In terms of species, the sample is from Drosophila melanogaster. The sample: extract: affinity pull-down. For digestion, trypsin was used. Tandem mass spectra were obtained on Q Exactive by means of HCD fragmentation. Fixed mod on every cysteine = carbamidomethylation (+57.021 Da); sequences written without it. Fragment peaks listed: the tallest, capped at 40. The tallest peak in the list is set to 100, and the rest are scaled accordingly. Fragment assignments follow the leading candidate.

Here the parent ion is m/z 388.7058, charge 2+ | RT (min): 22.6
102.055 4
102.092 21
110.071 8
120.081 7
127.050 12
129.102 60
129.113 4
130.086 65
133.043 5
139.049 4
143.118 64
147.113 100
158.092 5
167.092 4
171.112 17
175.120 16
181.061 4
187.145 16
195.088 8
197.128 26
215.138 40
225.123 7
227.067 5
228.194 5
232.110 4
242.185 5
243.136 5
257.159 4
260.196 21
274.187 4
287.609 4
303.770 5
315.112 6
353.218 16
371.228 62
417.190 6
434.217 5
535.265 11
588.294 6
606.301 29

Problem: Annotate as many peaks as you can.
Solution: 175.12 -> y1, 274.19 -> y2, 434.22 -> y3, 535.27 -> y4, 606.30 -> y5, 171.11 -> b2, 158.09 -> y1-NH3, 257.16 -> y2-NH3, 417.19 -> y3-NH3, 588.29 -> y5-H2O, 143.12 -> a2, 129.11 -> Imm-R, 133.04 -> Imm-C(cam)

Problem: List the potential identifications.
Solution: GLATCVR - 0.99

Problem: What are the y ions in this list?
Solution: y1, y2, y3, y4 and y5.

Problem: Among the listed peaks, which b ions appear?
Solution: b2.

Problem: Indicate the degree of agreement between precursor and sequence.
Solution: Compared with the calculated m/z (388.7078), the error amounts to -5.2 ppm.